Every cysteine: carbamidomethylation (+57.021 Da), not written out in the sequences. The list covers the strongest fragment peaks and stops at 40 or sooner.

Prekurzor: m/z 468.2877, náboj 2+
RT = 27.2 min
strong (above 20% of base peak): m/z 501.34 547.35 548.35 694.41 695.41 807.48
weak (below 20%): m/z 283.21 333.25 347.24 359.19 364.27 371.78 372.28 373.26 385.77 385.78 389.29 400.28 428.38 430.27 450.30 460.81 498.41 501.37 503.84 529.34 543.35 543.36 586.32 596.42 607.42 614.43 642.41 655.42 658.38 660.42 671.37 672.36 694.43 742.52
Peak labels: 450.30 [y4], 547.35 [y5], 694.41 [y6], 807.48 [y7], 389.29 [b3], 614.43 [b5], 671.37 [b6], 385.77 [b7(2+)], 529.34 [y5-18], 372.28 [b3-17], 596.42 [b5-18], 742.52 [a7], 548.35 [y5+i]
Peptide call: KLFPKGVF
ID confidence: very high
Other possibilities: none close
Calculated mass: 934.5640 Da
Error: -3.4 ppm
Intensity explained: 46%
Cleavages seen: 7 of 7
Protein: Peroxiredoxin-6 (PRDX6, P30041)
Location: 200-207
Taxon: Homo sapiens
Precursor neutral mass: 934.561 Da
Cleavage: one end was not made by the enzyme

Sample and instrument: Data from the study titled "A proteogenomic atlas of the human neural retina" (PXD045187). Sample origin: Homo sapiens. Sample details: material: neural retina; clinical group: healthy (no visual impairment). Digestion was done with chymotrypsin. The peptides were measured on timsTOF Pro 2. Low-resolution MS/MS; allow 0.5 m/z on fragment masses.